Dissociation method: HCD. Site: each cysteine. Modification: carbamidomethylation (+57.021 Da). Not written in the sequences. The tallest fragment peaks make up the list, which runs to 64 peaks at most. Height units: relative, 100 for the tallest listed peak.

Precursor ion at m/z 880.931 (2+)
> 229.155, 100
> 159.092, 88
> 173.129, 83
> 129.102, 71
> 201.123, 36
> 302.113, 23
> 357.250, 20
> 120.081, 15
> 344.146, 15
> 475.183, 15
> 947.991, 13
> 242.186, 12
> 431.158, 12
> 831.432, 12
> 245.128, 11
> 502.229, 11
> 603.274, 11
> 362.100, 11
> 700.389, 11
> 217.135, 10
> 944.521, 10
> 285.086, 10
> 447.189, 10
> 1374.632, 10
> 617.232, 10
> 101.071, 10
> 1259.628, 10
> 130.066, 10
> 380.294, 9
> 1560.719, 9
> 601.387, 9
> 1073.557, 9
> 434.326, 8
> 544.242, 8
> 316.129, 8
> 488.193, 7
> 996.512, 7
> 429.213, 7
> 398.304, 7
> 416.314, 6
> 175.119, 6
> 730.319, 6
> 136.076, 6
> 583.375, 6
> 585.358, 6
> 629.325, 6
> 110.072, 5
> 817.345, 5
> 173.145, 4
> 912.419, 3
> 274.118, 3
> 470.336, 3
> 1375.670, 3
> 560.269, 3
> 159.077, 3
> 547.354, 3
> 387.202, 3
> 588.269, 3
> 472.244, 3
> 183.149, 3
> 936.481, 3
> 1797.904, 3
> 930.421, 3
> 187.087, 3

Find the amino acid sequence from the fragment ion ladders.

Neutral mass 1759.847 Da (precursor m/z 880.931, 2+).

In the y series, reading runs from the C-terminus and begins at water plus a proton (19.018):
y2 229.155: +210.137 = a gap that may be L/I + P (this step gives no order)
y3 357.250: +128.095 = K
y4 470.336: +113.086 = L/I
y5 585.358: +115.022 = D
y6 700.389: +115.031 = a mass that would fit D
y7 831.432: +131.043 = M
y8 944.521: +113.089 = L/I
y9 1073.557: +129.036 = E
y10 1259.628: +186.071 = W
y12 1560.719: +301.091 = a gap that may be D + W (this step gives no order)
Mass difference, last y ion to MH+: 200.14 = a gap that may be L/I + S, or T + V (this step gives no order)

The b series goes from the N-terminus, and its starting value is a proton (1.007):
b2 201.123: +200.116 = a gap that may be L/I + S, or T + V (this step gives no order)
b3 387.202: +186.079 = W
b4 502.229: +115.027 = D
b6 817.345: +315.116 = a gap that may be E + W (this step gives no order)
b7 930.421: +113.076 = L/I

The steps fix [200.116]WDWELM[115.031]DLK[210.137], where a mass stands for residues that they leave open. Leu and Ile weigh the same, so both are written L.

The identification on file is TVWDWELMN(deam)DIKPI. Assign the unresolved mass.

The gap of 200.116 is TV, calculated 200.116.
The gap of 115.031 is N(deam), calculated 115.027.
The gap of 210.137 is PI, calculated 210.137.
The whole peptide comes to 1759.849 Da, against 1759.847 measured.

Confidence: high, 99%
Matched peaks:
| m/z | ion |
|---|---|
| 159.092 | W immonium |
| 173.129 | a2 |
| 201.123 | b2 |
| 229.155 | y2 |
| 242.186 | int. IK |
| 274.118 | int. WD-CO |
| 302.113 | int. WD |
| 316.129 | int. WE |
| 344.146 | int. N(deam)DI |
| 357.250 | y3 |
| 362.100 | int. MN(deam)D |
| 387.202 | b3 |
| 429.213 | int. WEL |
| 431.158 | int. DWE |
| 470.336 | y4 |
| 475.183 | int. LMN(deam)D |
| 488.193 | int. WDW |
| 502.229 | b4 |
| 544.242 | int. DWEL |
| 585.358 | y5 |
| 617.232 | int. WDWE |
| 700.389 | y6 |
| 817.345 | b6 |
| 831.432 | y7 |
| 912.419 | b7-H2O |
| 930.421 | b7 |
| 944.521 | y8 |
| 1073.557 | y9 |
| 1259.628 | y10 |
| 1560.719 | y12 |